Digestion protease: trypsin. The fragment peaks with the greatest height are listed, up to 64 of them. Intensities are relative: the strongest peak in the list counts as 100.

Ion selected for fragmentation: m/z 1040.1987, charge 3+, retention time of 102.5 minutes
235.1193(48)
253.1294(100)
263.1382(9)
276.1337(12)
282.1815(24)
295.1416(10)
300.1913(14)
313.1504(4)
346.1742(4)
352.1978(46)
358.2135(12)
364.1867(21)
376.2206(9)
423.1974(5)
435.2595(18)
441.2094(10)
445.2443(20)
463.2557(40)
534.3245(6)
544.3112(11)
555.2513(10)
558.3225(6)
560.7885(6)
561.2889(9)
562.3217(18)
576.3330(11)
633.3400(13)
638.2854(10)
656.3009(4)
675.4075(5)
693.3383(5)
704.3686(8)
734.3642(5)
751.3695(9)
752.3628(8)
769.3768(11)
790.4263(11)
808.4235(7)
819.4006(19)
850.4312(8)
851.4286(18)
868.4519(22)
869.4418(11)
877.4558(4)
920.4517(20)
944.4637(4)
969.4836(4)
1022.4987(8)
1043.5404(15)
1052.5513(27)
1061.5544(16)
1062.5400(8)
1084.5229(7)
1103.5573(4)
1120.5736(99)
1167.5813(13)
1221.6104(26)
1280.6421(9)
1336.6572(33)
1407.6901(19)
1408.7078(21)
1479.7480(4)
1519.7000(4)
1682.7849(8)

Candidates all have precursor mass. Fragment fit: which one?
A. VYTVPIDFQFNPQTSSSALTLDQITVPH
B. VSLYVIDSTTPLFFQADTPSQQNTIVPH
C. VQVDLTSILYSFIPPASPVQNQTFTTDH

B

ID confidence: confident
Fragment ions: 235.1193 [y2-H2O]; 253.1294 [y2]; 263.1382 [internal YV]; 276.1337 [internal FQ]; 282.1815 [b3-H2O]; 295.1416 [internal FF]; 300.1913 [b3]; 313.1504 [internal PSQ]; 346.1742 [internal SLY-H2O]; 352.1978 [y3]; 358.2135 [internal PLF]; 364.1867 [internal SLY]; 376.2206 [internal LYV]; 435.2595 [a4]; 441.2094 [internal PSQQ]; 445.2443 [b4-H2O]; 463.2557 [b4]; 534.3245 [a5]; 544.3112 [b5-H2O]; 555.2513 [internal PSQQN]; 560.7885 [y10^2]; 562.3217 [b5]; 633.3400 [internal PLFFQ]; 656.3009 [internal PSQQNT]; 675.4075 [b6]; 790.4263 [b7]; 808.4235 [y7]; 877.4558 [b8]; 1061.5544 [b10-H2O]; 1062.5400 [y19-NH3^2]; 1103.5573 [y10-NH3]; 1120.5736 [y10]; 1221.6104 [y11]; 1336.6572 [y12]; 1407.6901 [y13]; 1682.7849 [y15]